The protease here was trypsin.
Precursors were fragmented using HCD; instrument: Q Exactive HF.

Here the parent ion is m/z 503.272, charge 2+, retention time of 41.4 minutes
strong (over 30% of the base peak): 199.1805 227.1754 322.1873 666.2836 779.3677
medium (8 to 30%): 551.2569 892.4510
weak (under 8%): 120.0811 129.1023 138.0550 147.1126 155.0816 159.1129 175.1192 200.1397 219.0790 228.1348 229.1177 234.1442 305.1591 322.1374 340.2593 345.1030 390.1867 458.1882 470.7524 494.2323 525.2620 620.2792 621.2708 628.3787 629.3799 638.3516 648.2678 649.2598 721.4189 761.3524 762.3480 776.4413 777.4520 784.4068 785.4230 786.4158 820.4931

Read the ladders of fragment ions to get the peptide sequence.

Precursor record: m/z 503.272 | charge 2+ | neutral mass 1004.529 Da.

y ladder from the C-terminus, baseline water + proton = 19.018:
y1 175.1192: +156.1014 = R
y2 322.1873: +147.0681 = F
y4 494.2323: +172.0450 = a gap consistent with D + G
y5 551.2569: +57.0246 = G
y6 666.2836: +115.0267 = D
y7 779.3677: +113.0841 = L/I
y8 892.4510: +113.0833 = L/I
Delta mass, final y ion to intact peptide (MH+): 113.09 = L/I

b series (read from the N-terminus; start 1.007, a proton):
b2 227.1754: +226.1681 = a gap consistent with L/I + L/I
b3 340.2593: +113.0839 = L/I

These steps get as far as LLLDG[172.0450 Da]FR, leaving the gaps open. Any L could be I.

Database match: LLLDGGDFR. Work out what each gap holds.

Gap 172.0450 -> GD (172.048)
Peptide mass: 1004.529 Da (calculated).

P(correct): 0.99
Annotated peaks:
m/z 175.1192: y_1
m/z 322.1873: y_2
m/z 494.2323: y_4
m/z 551.2569: y_5
m/z 666.2836: y_6
m/z 779.3677: y_7
m/z 390.1867: y_7 2+
m/z 892.4510: y_8
m/z 227.1754: b_2
m/z 340.2593: b_3
m/z 305.1591: y_2-NH3
m/z 648.2678: y_6-H2O
m/z 649.2598: y_6-NH3
m/z 761.3524: y_7-H2O
m/z 762.3480: y_7-NH3
m/z 199.1805: a_2
m/z 229.1177: LD internal
m/z 345.1030: DGGD internal
m/z 120.0811: imm(F)